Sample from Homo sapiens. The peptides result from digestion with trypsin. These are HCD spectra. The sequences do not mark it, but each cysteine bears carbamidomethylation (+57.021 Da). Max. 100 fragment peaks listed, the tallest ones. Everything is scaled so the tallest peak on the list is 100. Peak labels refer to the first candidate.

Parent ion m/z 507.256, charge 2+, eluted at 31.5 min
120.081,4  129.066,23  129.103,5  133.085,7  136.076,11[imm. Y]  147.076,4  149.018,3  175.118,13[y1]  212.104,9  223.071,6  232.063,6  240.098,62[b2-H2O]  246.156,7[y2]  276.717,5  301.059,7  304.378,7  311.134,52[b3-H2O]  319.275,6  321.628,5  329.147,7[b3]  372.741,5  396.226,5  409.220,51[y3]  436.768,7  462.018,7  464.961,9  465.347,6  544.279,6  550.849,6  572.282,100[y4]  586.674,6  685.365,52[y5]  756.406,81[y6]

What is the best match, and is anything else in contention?
EQALYYAR 0.99

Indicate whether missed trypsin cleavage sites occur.
No, none.